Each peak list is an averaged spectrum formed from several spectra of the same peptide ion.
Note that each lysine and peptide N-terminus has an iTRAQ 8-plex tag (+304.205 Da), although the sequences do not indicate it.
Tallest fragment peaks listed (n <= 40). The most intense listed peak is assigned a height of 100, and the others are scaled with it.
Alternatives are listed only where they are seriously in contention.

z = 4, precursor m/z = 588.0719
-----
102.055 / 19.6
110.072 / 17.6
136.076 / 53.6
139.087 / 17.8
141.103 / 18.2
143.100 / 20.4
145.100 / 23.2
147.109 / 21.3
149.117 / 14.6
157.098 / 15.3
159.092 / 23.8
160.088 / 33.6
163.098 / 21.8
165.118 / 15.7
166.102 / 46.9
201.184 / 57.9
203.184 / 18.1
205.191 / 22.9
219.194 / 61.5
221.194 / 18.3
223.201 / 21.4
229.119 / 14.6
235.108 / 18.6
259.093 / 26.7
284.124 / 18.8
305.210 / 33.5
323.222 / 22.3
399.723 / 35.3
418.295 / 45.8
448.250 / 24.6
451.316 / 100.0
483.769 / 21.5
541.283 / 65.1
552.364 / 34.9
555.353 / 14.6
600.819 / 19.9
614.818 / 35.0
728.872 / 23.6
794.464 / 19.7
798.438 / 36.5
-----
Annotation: 102.055 imm. E, 110.072 imm. H, 157.098 int. VG, 229.119 int. LD, 284.124 int. GEP, 305.210 tag ion, 399.723 b5^2+, 418.295 b1, 448.250 b6^2+, 451.316 y1, 483.769 b7^2+, 541.283 b8^2+, 552.364 y2, 555.353 b2, 614.818 b9^2+, 728.872 b11^2+, 794.464 y6, 798.438 b5
First choice: LHGGEPAN[Deamidated]FLDVGGGATK (firm, 99%)
Chemical formula: C90[13C]14H165N27[15N]2O32
Theoretical neutral mass: 2348.2586 Da
Intensity explained: 49%
Cleavages seen: 11 of 17
Residues whose order the peaks leave open: G3-E5, L10-D11, G13-A16

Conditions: Species of origin: Escherichia coli. Fragmentation was carried out by HCD.